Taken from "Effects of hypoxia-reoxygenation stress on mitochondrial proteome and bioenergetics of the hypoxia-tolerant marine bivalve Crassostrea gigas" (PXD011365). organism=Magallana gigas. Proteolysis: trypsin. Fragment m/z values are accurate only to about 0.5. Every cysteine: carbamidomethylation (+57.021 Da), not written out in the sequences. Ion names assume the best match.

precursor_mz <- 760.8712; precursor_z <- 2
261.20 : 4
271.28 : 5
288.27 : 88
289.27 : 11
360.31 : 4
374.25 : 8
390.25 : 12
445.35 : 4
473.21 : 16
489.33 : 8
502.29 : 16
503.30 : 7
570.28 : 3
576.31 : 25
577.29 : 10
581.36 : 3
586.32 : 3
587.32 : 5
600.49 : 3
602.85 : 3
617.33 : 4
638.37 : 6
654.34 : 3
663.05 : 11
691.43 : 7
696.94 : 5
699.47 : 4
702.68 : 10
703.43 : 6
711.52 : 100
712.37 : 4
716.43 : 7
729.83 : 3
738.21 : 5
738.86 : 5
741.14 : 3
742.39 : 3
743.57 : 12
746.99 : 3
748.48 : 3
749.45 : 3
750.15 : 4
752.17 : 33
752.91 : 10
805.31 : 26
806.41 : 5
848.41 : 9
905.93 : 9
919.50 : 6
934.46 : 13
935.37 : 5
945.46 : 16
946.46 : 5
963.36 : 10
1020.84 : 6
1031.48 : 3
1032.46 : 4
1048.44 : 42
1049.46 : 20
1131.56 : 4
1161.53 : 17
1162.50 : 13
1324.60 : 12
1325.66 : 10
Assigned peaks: 360.31 b3, 390.25 y3, 445.35 a4, 473.21 b4, 489.33 y4, 570.28 b5-NH3, 576.31 y5, 577.29 y5 isotope, 581.36 y10(2+), 587.32 b5, 663.05 y11(2+), 691.43 y6, 699.47 b6-NH3, 711.52 y12(2+), 716.43 b6, 752.17 parent-H2O(2+), 805.31 y7, 806.41 y7 isotope, 934.46 y8, 935.37 y8 isotope, 945.46 b8, 946.46 b8 isotope, 1031.48 y9-NH3, 1032.46 b9, 1048.44 y9, 1049.46 y9 isotope, 1131.56 b10, 1161.53 y10, 1162.50 y10 isotope, 1324.60 y11, 1325.66 y11 isotope
Best match: VPYLNENDSVTNR, 99%
Theoretical neutral mass: 1519.7267 Da
Precursor mass error: +0.8 ppm
Bonds covered: 10 of 12
Precursor neutral mass: 1519.728 Da